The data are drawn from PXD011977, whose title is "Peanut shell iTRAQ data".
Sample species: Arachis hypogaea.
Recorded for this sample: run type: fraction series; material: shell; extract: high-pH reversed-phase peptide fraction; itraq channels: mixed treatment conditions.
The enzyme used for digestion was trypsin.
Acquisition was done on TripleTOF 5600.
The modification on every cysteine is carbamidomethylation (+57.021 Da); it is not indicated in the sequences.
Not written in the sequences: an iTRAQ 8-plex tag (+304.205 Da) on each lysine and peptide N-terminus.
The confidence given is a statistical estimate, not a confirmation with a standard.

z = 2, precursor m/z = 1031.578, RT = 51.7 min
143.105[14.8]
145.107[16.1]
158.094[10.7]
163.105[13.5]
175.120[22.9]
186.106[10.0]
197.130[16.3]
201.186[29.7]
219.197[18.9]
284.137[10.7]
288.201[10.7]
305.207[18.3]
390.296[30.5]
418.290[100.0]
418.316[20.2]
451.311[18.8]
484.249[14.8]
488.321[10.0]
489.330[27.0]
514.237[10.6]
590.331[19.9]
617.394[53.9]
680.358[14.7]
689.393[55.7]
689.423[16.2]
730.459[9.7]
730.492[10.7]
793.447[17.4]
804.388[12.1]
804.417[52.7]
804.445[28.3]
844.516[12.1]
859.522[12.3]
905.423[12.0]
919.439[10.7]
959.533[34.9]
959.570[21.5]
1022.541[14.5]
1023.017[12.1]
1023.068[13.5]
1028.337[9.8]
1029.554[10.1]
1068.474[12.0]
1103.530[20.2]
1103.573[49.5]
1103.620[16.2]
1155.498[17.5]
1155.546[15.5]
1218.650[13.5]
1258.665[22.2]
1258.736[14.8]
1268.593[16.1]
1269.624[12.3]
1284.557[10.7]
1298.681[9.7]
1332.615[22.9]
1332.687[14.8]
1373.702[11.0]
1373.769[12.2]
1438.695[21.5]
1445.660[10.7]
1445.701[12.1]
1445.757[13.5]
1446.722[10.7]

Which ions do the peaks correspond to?
175.120,y_1 +R
288.201,y_2 +L
590.331,y_5 +SSQ
689.393,y_6 +V
804.417,y_7 +D
919.439,y_8 +D
1103.573,y_10 +AI
1332.615,y_12 +ND
1445.701,y_13 +L
418.290,b_1 +I
489.330,b_2 +A
617.394,b_3 +Q
730.459,b_4 +L
844.516,b_5 +N
959.533,b_6 +D
1258.665,b_9 +AID
1373.702,b_10 +D
158.094,y_1-17
390.296,a_1
1022.541,precursor-18(2+)

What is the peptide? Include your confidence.
1) IAQLNDAIDDVSSQLR (confident, 99%)

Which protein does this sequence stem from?
Localized to the inner membrane of the chloroplast (Ahy_A07g034901, A0A445CD23), residues 129 to 144.